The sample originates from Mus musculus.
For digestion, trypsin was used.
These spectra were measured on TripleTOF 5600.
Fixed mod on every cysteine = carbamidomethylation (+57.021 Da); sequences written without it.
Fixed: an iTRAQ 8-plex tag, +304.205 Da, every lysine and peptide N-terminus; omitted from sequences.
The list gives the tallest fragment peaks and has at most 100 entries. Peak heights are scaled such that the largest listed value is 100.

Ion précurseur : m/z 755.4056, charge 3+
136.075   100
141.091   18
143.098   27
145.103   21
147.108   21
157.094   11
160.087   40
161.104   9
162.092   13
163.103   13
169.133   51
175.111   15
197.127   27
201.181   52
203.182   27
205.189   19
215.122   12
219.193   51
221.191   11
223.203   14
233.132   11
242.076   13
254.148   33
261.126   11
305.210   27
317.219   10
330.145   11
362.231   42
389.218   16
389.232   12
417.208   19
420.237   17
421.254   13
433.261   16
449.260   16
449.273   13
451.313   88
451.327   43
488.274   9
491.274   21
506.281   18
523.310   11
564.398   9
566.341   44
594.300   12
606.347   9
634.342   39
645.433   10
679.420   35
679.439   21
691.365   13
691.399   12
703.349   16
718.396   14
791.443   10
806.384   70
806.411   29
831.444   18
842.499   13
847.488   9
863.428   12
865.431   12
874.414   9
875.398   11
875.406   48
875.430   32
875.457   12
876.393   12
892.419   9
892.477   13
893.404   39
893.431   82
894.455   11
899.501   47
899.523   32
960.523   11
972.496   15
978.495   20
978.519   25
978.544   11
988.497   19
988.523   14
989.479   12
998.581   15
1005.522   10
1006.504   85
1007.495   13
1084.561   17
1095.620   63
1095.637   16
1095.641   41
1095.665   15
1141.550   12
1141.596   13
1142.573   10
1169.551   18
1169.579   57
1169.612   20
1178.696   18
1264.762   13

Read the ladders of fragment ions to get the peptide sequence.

With m/z 755.4056 and charge 3+, the precursor has a neutral mass of 2263.195 Da.

y fragments, read from the C-terminus, starting with one water and one proton (19.018):
y1 451.313: +432.295 = K(+304.21)
y2 566.341: +115.028 = D
y3 679.420: +113.079 = L/I
y4 842.499: +163.079 = Y
y5 899.523: +57.024 = G
y6 998.581: +99.058 = V
y7 1095.637: +97.056 = P
Delta mass, final y ion to intact peptide (MH+): 1168.57 = unidentified residues

The b-ion series, read from the N-terminus, with a start of 1.007 (one proton):
b1 362.231: +361.224 = G with the terminal +304.21
b2 449.260: +87.029 = S
b3 506.281: +57.021 = G
b4 634.342: +128.061 = Q
b5 691.365: +57.023 = G
b6 806.384: +115.019 = D
b7 893.431: +87.047 = S
b8 1006.504: +113.073 = L/I
b9 1169.579: +163.075 = Y

The match is the peptide GSGQGDSLYPVGYLDK. Its calculated mass is 2263.195 Da. The steps do not tell L from I, so the letters chosen there are not shown by the ladders.

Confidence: 99%
Fragment assignments:
136.075: Imm-Y
451.313: y1
1006.504: b8
893.431: b7
806.384: b6
1169.579: b9
875.406: b7-H2O
566.341: y2
362.231: b1
634.342: b4
679.420: y3
254.148: int. PVG
899.523: y5
305.210: cleaved tag
491.274: y6-NH3^2
417.208: int. YPVG
988.497: b8-H2O
506.281: b3
1095.637: y7
449.260: b2
998.581: y6
842.499: y4
691.365: b5
865.431: a7
876.393: b7-NH3
989.479: b8-NH3
488.274: b3-H2O
606.347: a4